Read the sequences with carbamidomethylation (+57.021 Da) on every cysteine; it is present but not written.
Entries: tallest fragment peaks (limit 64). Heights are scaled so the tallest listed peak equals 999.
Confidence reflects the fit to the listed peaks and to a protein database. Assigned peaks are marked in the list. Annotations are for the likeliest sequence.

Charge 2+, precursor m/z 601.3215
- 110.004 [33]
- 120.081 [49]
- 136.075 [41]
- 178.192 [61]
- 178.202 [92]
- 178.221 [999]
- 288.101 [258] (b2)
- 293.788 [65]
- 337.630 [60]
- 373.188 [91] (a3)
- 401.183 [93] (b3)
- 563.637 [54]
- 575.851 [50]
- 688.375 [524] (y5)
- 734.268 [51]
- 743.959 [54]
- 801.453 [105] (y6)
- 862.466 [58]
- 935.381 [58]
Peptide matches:
* (ac)-MNLLPK(gg)SSR 90%
Modifications: acetylation on the N-terminus and a diglycine remnant of ubiquitin on K6
Formula: C50H88N16O16S
Calculated monoisotopic mass: 1200.6285 Da
Error: -0.0 ppm
Explained intensity: 38%
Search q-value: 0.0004
Source protein: eEF1A lysine and N-terminal methyltransferase (METTL13, Q8N6R0)
Species: Homo sapiens

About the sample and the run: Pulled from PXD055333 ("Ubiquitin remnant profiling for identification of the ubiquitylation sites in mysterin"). Sample species: Homo sapiens. The sample: strain: HEK293T; material: cells; genotype: mysterin RING finger and ATPase mutant (H4014N/K2426A/K2775A) overexpression; extract: K-ε-GG ubiquitin remnant peptide enrichment. The peptides result from digestion with trypsin. Instrument: Orbitrap Fusion Lumos; fragmentation: HCD.